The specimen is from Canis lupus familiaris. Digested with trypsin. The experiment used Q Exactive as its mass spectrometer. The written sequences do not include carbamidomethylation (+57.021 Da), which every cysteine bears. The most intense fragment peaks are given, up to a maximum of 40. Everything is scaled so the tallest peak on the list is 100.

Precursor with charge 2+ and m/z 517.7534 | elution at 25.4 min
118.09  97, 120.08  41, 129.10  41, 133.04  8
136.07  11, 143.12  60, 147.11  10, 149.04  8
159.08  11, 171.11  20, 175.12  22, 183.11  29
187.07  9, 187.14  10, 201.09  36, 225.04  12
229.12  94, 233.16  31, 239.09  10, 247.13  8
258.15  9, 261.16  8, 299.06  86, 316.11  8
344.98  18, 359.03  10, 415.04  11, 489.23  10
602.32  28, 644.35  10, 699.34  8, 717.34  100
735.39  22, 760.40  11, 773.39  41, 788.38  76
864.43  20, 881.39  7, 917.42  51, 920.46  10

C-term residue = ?
V (valine).

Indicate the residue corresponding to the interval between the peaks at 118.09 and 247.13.
A residue mass of 129.04, that of glutamate (E), matches the observed gap of 129.04.

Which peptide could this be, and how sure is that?
KADSSLDAEV
Reliability: firm

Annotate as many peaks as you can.
118.09 y1 | 159.08 int AD-28 | 183.11 b2-17 | 187.07 int AD | 201.09 int AE | 229.12 y2-18 | 247.13 y2 | 316.11 int DAE | 489.23 b5 | 602.32 b6 | 699.34 b7-18 | 717.34 b7 | 788.38 b8 | 917.42 b9

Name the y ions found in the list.
y1 and y2.